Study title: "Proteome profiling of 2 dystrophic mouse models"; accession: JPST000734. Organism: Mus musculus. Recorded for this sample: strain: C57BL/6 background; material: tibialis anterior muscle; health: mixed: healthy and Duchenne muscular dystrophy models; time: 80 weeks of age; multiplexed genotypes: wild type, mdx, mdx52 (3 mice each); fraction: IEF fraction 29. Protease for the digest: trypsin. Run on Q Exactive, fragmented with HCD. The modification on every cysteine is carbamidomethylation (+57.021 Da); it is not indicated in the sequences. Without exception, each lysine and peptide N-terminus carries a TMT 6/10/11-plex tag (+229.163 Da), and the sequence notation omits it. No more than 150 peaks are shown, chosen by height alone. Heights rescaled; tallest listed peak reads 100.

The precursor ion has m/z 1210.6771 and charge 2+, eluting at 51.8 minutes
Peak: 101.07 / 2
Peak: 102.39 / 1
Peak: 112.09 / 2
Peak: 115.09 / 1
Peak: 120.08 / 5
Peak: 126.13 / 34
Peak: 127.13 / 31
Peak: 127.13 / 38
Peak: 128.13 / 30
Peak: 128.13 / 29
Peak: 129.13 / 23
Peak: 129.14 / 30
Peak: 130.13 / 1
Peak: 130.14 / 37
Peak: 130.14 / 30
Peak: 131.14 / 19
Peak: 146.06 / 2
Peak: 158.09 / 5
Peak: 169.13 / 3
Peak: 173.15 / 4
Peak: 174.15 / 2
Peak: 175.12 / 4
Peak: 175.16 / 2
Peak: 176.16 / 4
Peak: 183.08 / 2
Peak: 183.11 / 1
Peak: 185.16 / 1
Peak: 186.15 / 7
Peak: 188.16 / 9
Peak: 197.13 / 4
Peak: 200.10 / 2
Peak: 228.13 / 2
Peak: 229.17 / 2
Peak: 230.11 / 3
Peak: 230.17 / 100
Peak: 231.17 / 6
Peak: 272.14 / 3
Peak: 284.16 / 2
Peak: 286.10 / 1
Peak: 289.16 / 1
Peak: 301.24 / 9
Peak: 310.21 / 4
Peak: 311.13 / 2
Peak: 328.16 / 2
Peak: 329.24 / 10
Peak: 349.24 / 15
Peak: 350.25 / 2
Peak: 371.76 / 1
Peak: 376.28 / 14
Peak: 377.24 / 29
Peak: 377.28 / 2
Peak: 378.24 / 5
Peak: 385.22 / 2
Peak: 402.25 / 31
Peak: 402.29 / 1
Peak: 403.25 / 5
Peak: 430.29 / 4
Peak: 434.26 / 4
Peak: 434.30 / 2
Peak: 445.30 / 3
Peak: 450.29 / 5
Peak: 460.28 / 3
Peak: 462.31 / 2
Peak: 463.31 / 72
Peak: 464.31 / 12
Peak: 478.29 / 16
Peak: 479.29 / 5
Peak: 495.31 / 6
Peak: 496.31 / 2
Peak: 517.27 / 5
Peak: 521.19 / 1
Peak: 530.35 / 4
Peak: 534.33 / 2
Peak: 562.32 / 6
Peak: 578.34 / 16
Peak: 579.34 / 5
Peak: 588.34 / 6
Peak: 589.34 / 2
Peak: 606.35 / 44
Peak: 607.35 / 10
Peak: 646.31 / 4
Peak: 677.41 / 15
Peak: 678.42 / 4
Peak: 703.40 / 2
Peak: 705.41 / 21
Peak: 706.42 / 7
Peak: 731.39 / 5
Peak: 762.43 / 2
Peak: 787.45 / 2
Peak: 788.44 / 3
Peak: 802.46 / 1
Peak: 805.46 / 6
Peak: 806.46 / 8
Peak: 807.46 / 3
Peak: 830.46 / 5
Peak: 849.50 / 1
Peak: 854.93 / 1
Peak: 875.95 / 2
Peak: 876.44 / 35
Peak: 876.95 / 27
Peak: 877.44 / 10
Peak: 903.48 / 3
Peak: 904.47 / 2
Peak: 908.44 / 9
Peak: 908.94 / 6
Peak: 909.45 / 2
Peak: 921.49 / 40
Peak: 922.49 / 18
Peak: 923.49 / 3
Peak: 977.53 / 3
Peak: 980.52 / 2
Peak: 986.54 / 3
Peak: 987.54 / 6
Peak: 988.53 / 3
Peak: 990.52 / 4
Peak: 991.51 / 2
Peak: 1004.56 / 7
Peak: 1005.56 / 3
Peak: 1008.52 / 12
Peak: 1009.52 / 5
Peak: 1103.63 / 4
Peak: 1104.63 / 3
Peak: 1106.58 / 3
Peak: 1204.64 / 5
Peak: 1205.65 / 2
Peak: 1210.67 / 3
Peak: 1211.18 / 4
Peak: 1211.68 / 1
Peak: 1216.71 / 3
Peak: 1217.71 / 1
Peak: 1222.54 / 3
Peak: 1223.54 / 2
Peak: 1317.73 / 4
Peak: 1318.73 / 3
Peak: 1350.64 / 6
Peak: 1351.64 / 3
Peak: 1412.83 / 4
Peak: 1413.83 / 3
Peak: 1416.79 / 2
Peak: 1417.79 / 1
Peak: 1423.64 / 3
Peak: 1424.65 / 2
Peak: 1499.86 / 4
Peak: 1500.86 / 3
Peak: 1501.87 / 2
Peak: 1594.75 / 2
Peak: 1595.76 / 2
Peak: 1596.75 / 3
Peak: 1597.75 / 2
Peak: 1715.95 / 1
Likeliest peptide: FTQVTDSPVLVQAQVN[Deamidated]SK
How sure: 0.99
Lower-ranked matches: none
Calculated monoisotopic mass: 2419.3364 Da
Error: +1.3 ppm
Intensity explained: 74%
Cleavages seen: 14 of 17
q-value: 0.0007
Species: Mus musculus
Observed mass: 2419.340 Da
Order taken from the database: P8-V9, Q12-A13, Q14-V15
Annotation:
- 376.28: y(1)
- 463.31: y(2)
- 578.34: y(3)
- 805.46: y(5)
- 1004.56: y(7)
- 1103.63: y(8)
- 1216.71: y(9)
- 1412.83: y(11)
- 1499.86: y(12)
- 1715.95: y(14)
- 377.24: b(1)
- 478.29: b(2)
- 606.35: b(3)
- 705.41: b(4)
- 806.46: b(5)
- 921.49: b(6)
- 1008.52: b(7)
- 1204.64: b(9)
- 1317.73: b(10)
- 1416.79: b(11)
- 445.30: y(2)-H2O
- 787.45: y(5)-H2O
- 986.54: y(7)-H2O
- 987.54: y(7)-NH3
- 460.28: b(2)-H2O
- 588.34: b(3)-H2O
- 903.48: b(6)-H2O
- 904.47: b(6)-NH3
- 990.52: b(7)-H2O
- 349.24: a(1)
- 450.29: a(2)
- 980.52: a(7)
- 1210.67: parent²⁺
- 169.13: int(PV-CO)
- 197.13: int(PV)
- 200.10: int(QA)
- 228.13: int(QV)
- 230.11: int(TQ)
- 284.16: int(SPV)
- 310.21: int(PVL)
- 328.16: int(QAQ)
- 101.07: imm. Q
- 120.08: imm. F
- 230.17: cleaved tag
- 126.13: reporter
- 127.13: reporter
- 127.13: reporter
- 128.13: reporter
- 128.13: reporter
- 129.13: reporter
- 129.14: reporter
- 130.13: reporter
- 130.14: reporter
- 130.14: reporter
- 131.14: reporter
- 231.17: cleaved tag M+1
- 350.25: a(1) M+1
- 377.28: y(1) M+1
- 378.24: b(1) M+1
- 464.31: y(2) M+1
- 479.29: b(2) M+1
- 579.34: y(3) M+1
- 589.34: b(3)-H2O M+1
- 607.35: b(3) M+1
- 706.42: b(4) M+1
- 807.46: b(5) M+1
- 922.49: b(6) M+1
- 923.49: b(6) M+2
- 988.53: y(7)-NH3 M+1
- 1005.56: y(7) M+1
- 1009.52: b(7) M+1
- 1104.63: y(8) M+1
- 1205.65: b(9) M+1
- 1211.18: parent²⁺ M+1
- 1211.68: parent²⁺ M+2
- 1217.71: y(9) M+1
- 1318.73: b(10) M+1
- 1413.83: y(11) M+1
- 1417.79: b(11) M+1
- 1500.86: y(12) M+1
- 1501.87: y(12) M+2